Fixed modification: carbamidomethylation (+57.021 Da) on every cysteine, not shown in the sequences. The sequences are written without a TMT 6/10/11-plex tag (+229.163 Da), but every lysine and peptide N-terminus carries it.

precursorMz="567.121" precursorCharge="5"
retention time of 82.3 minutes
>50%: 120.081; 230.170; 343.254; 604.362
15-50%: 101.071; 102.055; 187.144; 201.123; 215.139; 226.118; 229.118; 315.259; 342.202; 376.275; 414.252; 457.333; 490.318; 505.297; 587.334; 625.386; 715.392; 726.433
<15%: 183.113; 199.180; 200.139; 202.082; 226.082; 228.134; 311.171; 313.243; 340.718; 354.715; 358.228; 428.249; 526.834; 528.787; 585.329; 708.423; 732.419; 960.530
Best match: IPQGTFSNLENLTLLDLQNNK as its M+1 isotope (confidence 90%)
PTMs: only the fixed ones | Chemical formula: C120[13C]8H210N30[15N]2O39 | Calculated mass: 2829.5642 Da | Backbone bonds with an ion: 8 of 20 | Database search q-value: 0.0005 | Species: Homo sapiens | Neutral mass: 2830.569 Da (M+1 peak)
Peaks accounted for:
376.275: y1 +K
490.318: y2 +N
604.362: y3 +N
732.419: y4 +Q
343.254: b1 +I
625.386: b4 +PQG
726.433: b5 +T
960.530: b7 +FS
587.334: y3-NH3
715.392: y4-NH3
708.423: b5-H2O
315.259: a1
187.144: int LT-CO
200.139: int NL-CO
201.123: int LD-CO
202.082: int SN
215.139: int LT
226.118: int PQ
228.134: int NL
229.118: int LD
342.202: int LLD
101.071: immonium Q
102.055: immonium E
120.081: immonium F
230.170: tag ion

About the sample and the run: Sampled organism(s): Homo sapiens. The digest was prepared with trypsin. Mass spectrometer: Q Exactive. Fragmentation method: HCD.